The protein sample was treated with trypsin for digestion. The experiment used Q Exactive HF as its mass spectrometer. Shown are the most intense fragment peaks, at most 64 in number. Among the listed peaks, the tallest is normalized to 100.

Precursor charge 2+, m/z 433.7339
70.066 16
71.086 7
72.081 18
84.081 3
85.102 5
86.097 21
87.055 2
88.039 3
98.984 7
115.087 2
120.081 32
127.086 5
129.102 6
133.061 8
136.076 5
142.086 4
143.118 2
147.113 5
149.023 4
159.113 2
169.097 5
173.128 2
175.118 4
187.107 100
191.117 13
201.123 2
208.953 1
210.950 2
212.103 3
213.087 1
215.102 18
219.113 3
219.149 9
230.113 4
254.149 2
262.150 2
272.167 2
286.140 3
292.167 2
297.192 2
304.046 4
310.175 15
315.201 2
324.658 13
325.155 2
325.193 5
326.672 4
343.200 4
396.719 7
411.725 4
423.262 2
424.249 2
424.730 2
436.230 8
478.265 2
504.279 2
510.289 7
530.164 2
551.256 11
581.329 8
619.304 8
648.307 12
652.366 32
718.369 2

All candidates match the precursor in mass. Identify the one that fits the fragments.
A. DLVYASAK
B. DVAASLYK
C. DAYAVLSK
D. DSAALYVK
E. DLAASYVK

B, i.e. DVAASLYK.

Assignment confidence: 0.99
Fragment assignments:
- 72.08: V immonium
- 84.08: K-NH3 immonium
- 86.10: L/I immonium
- 88.04: a1+
- 129.10: y1-H2O+
- 136.08: Y immonium
- 147.11: y1+
- 173.13: internal-SL-CO
- 187.11: a2+
- 201.12: internal-SL
- 212.10: internal-AAS-H2O
- 215.10: b2+
- 230.11: internal-AAS
- 286.14: b3+
- 292.17: y2-H2O+
- 310.18: y2+
- 343.20: internal-AASL
- 423.26: y3+
- 424.73: precursor-H2O++
- 510.29: y4+
- 581.33: y5+
- 652.37: y6+